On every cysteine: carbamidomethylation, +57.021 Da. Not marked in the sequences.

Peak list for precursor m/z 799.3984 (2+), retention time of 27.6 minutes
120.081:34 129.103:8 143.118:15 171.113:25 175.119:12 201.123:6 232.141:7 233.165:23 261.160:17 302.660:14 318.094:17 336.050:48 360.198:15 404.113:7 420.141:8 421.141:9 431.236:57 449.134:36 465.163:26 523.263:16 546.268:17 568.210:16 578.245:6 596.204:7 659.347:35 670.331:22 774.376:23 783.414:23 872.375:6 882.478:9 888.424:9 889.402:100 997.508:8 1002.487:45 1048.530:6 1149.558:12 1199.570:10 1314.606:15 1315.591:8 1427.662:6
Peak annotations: 175.119 is y1 +R, 523.263 is y5, 670.331 is y6 +F, 783.414 is y7 +L, 882.478 is y8 +V, 997.508 is y9 +D, 1199.570 is y11 +SD, 1314.606 is y12 +D, 171.113 is b2 +VA, 143.118 is a2, 318.094 is internal DSD, 120.081 is immonium F
Suggested sequence: VALDSDDVLFGGFSR
ID confidence: 99%
Mods: none
Monoisotopic mass: 1596.7784 Da
Error: +2.4 ppm
Intensity explained: 26%
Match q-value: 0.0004
Taxon: Brachypodium distachyon
Precursor neutral mass: 1596.782 Da
Stretches of unproven order: V1-A2, S5-D6, G11-S14

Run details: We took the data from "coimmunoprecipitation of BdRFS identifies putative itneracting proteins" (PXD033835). In terms of species, the sample is from Brachypodium distachyon. Co-IP eluates run briefly on 12.5% SDS-PAGE, excised as single band, reduced, alkylated, in-gel trypsin digested; nanoLC on C18 PepMap 25 cm, 30 min gradient; Q Exactive HF-X top-15 DDA with HCD. The protease here was trypsin. Ion dissociation was performed by HCD.